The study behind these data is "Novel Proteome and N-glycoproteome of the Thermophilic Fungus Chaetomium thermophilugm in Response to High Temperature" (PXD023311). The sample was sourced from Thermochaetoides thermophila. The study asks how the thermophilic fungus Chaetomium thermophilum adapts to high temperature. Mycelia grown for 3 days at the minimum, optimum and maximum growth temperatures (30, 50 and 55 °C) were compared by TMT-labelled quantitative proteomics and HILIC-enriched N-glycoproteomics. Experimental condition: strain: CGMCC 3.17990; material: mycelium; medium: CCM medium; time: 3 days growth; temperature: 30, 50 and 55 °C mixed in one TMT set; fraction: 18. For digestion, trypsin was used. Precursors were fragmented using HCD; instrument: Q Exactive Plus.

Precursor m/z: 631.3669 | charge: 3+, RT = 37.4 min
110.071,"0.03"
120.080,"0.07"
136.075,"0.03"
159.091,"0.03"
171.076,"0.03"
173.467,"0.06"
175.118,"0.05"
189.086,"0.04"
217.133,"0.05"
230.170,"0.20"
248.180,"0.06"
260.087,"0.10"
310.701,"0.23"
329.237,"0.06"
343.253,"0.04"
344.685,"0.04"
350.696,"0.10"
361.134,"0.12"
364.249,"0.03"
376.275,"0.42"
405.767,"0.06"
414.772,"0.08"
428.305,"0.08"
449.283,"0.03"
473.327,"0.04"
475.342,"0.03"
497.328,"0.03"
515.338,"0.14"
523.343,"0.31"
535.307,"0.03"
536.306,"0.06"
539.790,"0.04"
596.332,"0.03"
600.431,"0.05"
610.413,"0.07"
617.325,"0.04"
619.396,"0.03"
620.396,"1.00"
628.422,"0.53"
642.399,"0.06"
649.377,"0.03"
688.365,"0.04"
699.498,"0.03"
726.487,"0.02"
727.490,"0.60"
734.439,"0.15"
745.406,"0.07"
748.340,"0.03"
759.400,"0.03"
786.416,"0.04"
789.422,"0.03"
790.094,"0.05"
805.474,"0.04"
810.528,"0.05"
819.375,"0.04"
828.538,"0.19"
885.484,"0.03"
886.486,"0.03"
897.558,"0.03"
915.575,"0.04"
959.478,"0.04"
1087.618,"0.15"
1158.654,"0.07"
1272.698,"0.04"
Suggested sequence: (tmt)-VVSLVTSGDANPFK(tmt)
Est. probability: 99%
Alternatives: -
Modifications: a TMT 6/10/11-plex tag on the N-terminus and a TMT 6/10/11-plex tag on K14
Share of listed intensity explained: 76%
Source protein: Dienelactone hydrolase domain-containing protein (CTHT_0013300, G0S1E4)
Protein positions: 238-251
Species: Chaetomium thermophilum
Neutral mass: 1891.079 Da
Order taken from the database: G8-D9
Peak assignments:
110.071,"0.03" "?"
120.080,"0.07" "immonium F"
136.075,"0.03" "?"
159.091,"0.03" "?"
171.076,"0.03" "TS-H2O internal"
173.467,"0.06" "?"
175.118,"0.05" "?"
189.086,"0.04" "TS internal"
217.133,"0.05" "?"
230.170,"0.20" "cleaved tag"
248.180,"0.06" "?"
260.087,"0.10" "SGD internal"
310.701,"0.23" "y3++"
329.237,"0.06" "b1+"
343.253,"0.04" "?"
344.685,"0.04" "?"
350.696,"0.10" "?"
361.134,"0.12" "TSGD internal"
364.249,"0.03" "?"
376.275,"0.42" "y1+"
405.767,"0.06" "?"
414.772,"0.08" "?"
428.305,"0.08" "b2+"
449.283,"0.03" "?"
473.327,"0.04" "?"
475.342,"0.03" "?"
497.328,"0.03" "b3-H2O+"
515.338,"0.14" "b3+"
523.343,"0.31" "y2+"
535.307,"0.03" "?"
536.306,"0.06" "?"
539.790,"0.04" "?"
596.332,"0.03" "?"
600.431,"0.05" "a4+"
610.413,"0.07" "b4-H2O+"
617.325,"0.04" "?"
619.396,"0.03" "?"
620.396,"1.00" "y3+"
628.422,"0.53" "b4+"
642.399,"0.06" "?"
649.377,"0.03" "?"
688.365,"0.04" "?"
699.498,"0.03" "a5+"
726.487,"0.02" "?"
727.490,"0.60" "b5+"
734.439,"0.15" "y4+"
745.406,"0.07" "?"
748.340,"0.03" "?"
759.400,"0.03" "?"
786.416,"0.04" "?"
789.422,"0.03" "?"
790.094,"0.05" "?"
805.474,"0.04" "y5+"
810.528,"0.05" "b6-H2O+"
819.375,"0.04" "?"
828.538,"0.19" "b6+"
885.484,"0.03" "?"
886.486,"0.03" "?"
897.558,"0.03" "b7-H2O+"
915.575,"0.04" "b7+"
959.478,"0.04" "?"
1087.618,"0.15" "b9+"
1158.654,"0.07" "b10+"
1272.698,"0.04" "b11+"